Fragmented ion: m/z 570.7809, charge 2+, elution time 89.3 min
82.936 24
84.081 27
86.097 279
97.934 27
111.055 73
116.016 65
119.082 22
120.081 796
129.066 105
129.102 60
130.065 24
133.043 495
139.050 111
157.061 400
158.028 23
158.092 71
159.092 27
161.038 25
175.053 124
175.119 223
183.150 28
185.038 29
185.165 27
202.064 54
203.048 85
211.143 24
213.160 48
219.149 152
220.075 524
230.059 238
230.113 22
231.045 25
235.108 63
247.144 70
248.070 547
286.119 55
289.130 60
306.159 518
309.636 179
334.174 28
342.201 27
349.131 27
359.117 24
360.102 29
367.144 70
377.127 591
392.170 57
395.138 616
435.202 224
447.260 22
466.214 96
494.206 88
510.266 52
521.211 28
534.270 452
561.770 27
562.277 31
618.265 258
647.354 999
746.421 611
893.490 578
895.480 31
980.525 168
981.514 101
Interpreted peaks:
y1	175.119
y2	306.159
y3	435.202
y4	534.270
y5	647.354
y6	746.421
y7	893.490
y8	980.525
b2	248.070
b3	395.138
b4	494.206
y1-NH3	158.092
y2-NH3	289.130
b2-H2O	230.059
b3-H2O	377.127
a1	133.043
a2	220.075
a3	367.144
a4	466.214
precursor-H2O^2+	561.770
internal VL-CO	185.165
internal VL	213.160
internal FV-CO	219.149
internal SF	235.108
internal FV	247.144
internal SFV	334.174
internal LVE	342.201
internal SFVL	447.260
Imm-L/I	86.097
Imm-F	120.081
precursor-H2O^2+ 13C	562.277
What it could be:
1. C(cam)SFVLVEMR, very high
Chemical formula: C49H81N13O14S2
Theoretical neutral mass: 1139.5467 Da
Precursor error: +0.4 ppm
Order not shown by the fragments: none

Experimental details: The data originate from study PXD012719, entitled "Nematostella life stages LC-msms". Sampled organism(s): Nematostella vectensis. Proteins were proteolysed with trypsin. Precursors were fragmented using HCD; instrument: Q Exactive.